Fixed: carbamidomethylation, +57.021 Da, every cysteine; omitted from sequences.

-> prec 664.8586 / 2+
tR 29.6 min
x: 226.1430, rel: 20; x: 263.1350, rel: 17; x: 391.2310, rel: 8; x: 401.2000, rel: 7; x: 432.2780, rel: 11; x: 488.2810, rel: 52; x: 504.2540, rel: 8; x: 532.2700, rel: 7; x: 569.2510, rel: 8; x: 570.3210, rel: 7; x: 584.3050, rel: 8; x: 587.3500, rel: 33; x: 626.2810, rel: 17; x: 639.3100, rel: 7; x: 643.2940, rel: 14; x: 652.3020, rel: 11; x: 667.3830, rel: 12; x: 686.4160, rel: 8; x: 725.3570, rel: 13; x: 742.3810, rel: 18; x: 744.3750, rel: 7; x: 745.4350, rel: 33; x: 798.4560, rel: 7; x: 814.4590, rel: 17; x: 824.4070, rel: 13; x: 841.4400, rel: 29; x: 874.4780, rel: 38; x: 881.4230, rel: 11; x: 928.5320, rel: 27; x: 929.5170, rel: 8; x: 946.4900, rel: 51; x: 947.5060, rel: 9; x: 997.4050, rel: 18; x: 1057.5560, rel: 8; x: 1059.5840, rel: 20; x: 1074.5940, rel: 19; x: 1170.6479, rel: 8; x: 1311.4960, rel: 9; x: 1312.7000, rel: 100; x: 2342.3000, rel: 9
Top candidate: SALENQVVPKPF
Estimated confidence: 0.99
Next best: none
Mods: none
Calculated mass: 1327.7136 Da
Matched intensity: 38%
Cleavages seen: 8 of 11
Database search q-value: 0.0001
Protein match: MICOS complex subunit MIC60 (PDIGIT_LOCUS9221, A0A9W4UI49)
Termini: one end was not made by the enzyme
Peak identities:
| m/z | ion |
|---|---|
| 263.1350 | y2 |
| 391.2310 | y3 |
| 401.2000 | b4 |
| 488.2810 | y4 |
| 570.3210 | y5-NH3 |
| 587.3500 | y5 |
| 626.2810 | b6-NH3 |
| 643.2940 | b6 |
| 686.4160 | y6 |
| 725.3570 | b7-NH3 |
| 742.3810 | b7 |
| 824.4070 | b8-NH3 |
| 841.4400 | b8 |
| 928.5320 | y8 |
| 1057.5560 | y9 |
| 1170.6479 | y10 |

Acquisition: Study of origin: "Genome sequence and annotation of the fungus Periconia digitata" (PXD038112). Sample origin: Periconia digitata. Mycelium ground in liquid nitrogen, sequential Tris/NaCl/urea/guanidine extraction, reduction, alkylation, trypsin digestion, C18 cleanup; nanoUHPLC timsTOF Pro PASEF DDA, Aurora C18 column, 57 min gradient. Sample conditions: strain: Y3 (CNCM I-4278); material: mycelium. Protein digestion was performed with trypsin. Mass spectrometer used: timsTOF Pro.